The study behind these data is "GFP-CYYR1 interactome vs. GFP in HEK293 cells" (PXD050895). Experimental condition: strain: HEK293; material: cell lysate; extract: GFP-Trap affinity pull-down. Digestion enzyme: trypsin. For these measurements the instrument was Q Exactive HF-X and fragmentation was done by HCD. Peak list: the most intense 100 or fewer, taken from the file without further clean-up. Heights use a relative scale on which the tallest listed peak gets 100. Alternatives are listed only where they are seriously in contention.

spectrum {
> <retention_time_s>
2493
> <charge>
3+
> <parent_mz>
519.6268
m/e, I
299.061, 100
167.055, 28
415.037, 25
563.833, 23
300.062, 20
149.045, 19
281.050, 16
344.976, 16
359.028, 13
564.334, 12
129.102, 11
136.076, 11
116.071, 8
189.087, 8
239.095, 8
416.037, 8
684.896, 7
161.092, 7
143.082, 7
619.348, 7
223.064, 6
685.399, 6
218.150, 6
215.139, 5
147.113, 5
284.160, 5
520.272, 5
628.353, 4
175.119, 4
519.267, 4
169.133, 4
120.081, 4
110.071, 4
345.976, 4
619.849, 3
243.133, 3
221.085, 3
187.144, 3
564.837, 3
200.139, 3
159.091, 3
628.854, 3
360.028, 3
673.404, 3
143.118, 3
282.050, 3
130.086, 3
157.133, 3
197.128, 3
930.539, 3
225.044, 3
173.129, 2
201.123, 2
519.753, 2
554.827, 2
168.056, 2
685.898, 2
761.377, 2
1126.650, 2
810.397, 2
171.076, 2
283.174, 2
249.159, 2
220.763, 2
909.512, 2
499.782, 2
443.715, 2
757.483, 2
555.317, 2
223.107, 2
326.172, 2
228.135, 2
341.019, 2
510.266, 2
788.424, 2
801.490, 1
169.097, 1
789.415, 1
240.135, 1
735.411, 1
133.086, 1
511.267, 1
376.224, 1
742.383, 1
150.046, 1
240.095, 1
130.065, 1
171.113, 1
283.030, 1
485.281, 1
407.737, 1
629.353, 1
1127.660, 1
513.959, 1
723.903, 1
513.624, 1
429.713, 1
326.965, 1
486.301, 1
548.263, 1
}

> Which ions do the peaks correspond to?
147.113 y1 +K | 218.150 y2 +A | 673.404 y6 | 801.490 y7 +K | 930.539 y8 +E | 1126.650 y10 +PV | 563.833 y10 2+ | 628.353 y11 2+ +E | 684.896 y12 2+ +L | 189.087 b2 +ST | 129.102 y1-H2O | 130.086 y1-NH3 | 200.139 y2-H2O | 201.123 y2-NH3 | 554.827 y10-H2O 2+ | 555.317 y10-NH3 2+ | 619.348 y11-H2O 2+ | 171.076 b2-H2O | 284.160 b3-H2O | 161.092 a2 | 513.624 precursor-H2O 3+ | 326.172 internal EPV | 513.959 precursor-H2O 3+ iso1 | 564.334 y10 2+ iso1 | 564.837 y10 2+ iso2 | 619.849 y11-H2O 2+ iso1 | 628.854 y11 2+ iso1 | 629.353 y11 2+ iso2 | 685.399 y12 2+ iso1 | 685.898 y12 2+ iso2 | 1127.660 y10 iso1

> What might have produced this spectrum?
1. STLEPVEKALRDAK, probability 0.99

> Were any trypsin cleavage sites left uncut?
Yes, 2: after K8 and R11.

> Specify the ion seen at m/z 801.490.
The peak at m/z 801.490 is y7: the last 7 residues (KALRDAK), charge 1+.

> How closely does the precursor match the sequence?
Calculation gives m/z 519.6263, hence an error of +1.0 ppm.